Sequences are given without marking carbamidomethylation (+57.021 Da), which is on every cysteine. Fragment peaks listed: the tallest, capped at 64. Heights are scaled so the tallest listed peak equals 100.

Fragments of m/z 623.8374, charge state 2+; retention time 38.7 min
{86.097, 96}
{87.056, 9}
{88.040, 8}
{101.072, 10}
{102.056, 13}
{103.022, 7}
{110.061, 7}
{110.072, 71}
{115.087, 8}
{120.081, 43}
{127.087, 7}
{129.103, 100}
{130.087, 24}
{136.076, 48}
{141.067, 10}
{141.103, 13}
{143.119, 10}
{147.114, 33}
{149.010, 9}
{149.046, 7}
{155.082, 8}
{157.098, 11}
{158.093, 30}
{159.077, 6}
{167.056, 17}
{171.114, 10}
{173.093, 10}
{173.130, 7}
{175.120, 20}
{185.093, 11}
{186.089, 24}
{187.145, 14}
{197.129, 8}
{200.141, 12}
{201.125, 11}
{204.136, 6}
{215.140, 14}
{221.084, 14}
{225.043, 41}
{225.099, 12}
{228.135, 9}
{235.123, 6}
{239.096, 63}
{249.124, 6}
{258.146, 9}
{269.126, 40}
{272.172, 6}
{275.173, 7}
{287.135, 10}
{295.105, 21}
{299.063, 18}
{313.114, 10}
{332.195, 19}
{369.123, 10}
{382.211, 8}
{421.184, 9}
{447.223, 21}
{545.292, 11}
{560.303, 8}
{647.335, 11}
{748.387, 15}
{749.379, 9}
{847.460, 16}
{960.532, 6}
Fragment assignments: 147.114 [y1 +K], 275.173 [y2 +Q], 332.195 [y3 +G], 447.223 [y4 +N[Deamidated]], 560.303 [y5 +L], 647.335 [y6 +S], 748.387 [y7 +T], 847.460 [y8 +V], 960.532 [y9 +I], 186.089 [b2 +NA], 287.135 [b3 +T], 129.103 [y1-H2O], 130.087 [y1-NH3], 258.146 [y2-NH3], 269.126 [b3-H2O], 382.211 [b4-H2O], 87.056 [a1], 158.093 [a2], 86.097 [imm. L/I], 101.072 [imm. Q]
First choice: NATIVTSLN[Deamidated]GQK - 99%
Mods: deamidation on N9
Chemical formula: C52H91N15O20
Theoretical neutral mass: 1245.6565 Da
Error: +3.0 ppm
Protein match: Putative nitric oxide detoxifying norVW flavorubredoxin (norVW, Q1Q1M6)
Position in protein: 96-107
Protein's organism: Kuenenia stuttgartiensis
Precursor neutral mass: 1245.660 Da
Residues the ladder does not order: N1-A2

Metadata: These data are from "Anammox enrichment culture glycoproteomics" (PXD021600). Organisms in this study: Candidatus Kuenenia stuttgartensis and Candidatus Brocadia sapporoensis. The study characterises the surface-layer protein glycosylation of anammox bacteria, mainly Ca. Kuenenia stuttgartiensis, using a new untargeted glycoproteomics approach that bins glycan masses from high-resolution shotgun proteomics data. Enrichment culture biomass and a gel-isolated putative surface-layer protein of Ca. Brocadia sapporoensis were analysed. Sample details: material: enrichment culture biomass. Protease for the digest: trypsin. MS2 spectra: HCD, acquired on Q Exactive.